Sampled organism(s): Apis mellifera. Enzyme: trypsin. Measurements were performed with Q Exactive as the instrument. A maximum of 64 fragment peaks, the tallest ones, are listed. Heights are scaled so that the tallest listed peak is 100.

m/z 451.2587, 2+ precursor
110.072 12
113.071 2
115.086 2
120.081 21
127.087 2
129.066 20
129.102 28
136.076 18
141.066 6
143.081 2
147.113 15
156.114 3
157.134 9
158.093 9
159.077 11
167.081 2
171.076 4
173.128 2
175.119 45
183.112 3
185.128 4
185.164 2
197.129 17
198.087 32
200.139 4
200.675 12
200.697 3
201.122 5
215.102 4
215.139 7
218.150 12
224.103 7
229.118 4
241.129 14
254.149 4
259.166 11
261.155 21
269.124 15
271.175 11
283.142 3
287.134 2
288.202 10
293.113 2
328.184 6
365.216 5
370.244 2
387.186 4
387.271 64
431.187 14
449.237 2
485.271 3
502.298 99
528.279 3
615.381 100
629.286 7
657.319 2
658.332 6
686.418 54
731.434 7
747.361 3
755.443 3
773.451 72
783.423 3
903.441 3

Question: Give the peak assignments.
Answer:
| m/z | ion |
|---|---|
| 615.381 | y5 |
| 502.298 | y4 |
| 773.451 | y7 |
| 387.271 | y3 |
| 686.418 | y6 |
| 175.119 | y1 |
| 198.087 | b3-H2O |
| 129.066 | b2 |
| 269.124 | b4-H2O |
| 271.175 | y2-NH3 |
| 159.077 | internal AS |
| 288.202 | y2 |
| 157.134 | internal AI-CO |
| 158.093 | y1-NH3 |
| 328.184 | internal IDV |
| 141.066 | internal AS-H2O |
| 201.122 | internal ID-CO |
| 229.118 | internal ID |
| 387.186 | internal SAID |
| 215.102 | internal DV |
| 185.128 | internal AI |
| 755.443 | y7-H2O |
| 485.271 | y4-NH3 |
| 370.244 | y3-NH3 |
| 287.134 | b4 |

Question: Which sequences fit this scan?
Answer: GASAIDVLR
Confidence: 0.99